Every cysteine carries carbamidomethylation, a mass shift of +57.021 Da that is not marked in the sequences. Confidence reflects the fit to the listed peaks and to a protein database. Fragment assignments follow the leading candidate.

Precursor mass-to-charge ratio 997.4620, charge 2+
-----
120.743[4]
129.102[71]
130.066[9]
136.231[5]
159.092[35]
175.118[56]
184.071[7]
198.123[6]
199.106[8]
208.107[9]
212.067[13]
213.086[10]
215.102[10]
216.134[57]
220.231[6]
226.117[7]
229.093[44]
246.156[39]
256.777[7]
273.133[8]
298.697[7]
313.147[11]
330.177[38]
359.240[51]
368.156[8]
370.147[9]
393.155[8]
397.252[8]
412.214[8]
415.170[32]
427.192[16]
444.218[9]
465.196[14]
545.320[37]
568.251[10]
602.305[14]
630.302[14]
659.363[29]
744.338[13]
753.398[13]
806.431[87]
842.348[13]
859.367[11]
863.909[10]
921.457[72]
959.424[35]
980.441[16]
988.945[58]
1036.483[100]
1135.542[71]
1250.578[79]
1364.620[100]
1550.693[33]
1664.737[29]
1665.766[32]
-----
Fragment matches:
- y1, 175.118
- y2, 246.156
- y3, 359.240
- y4, 545.320
- y5, 659.363
- y6, 806.431
- y7, 921.457
- y8, 1036.483
- y9, 1135.542
- y10, 1250.578
- y11, 1364.620
- y12, 1550.693
- y13, 1664.737
- b2, 216.134
- b3, 330.177
- b4, 444.218
- b5, 630.302
- b6, 744.338
- b7, 859.367
- b2-H2O, 198.123
- b2-NH3, 199.106
- b3-NH3, 313.147
- b4-NH3, 427.192
- b7-NH3, 842.348
- a5, 602.305
- precursor-NH3 2+, 988.945
- int. DV, 215.102
- int. NN, 229.093
- int. NNW, 415.170
- W immonium, 159.092
Proposed sequence: SKNNWNDVDDFNWLAR - confident, 99%
Modifications: none; Theoretical neutral mass: 1992.9078 Da; Share of listed intensity explained: 78%; Protein match: Tubulin-specific chaperone C (TBCC, Q15814); Species: Homo sapiens; Measured neutral mass: 1992.909 Da

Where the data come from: Species sampled: Homo sapiens. The peptides result from digestion with trypsin. How were the ions fragmented? By HCD.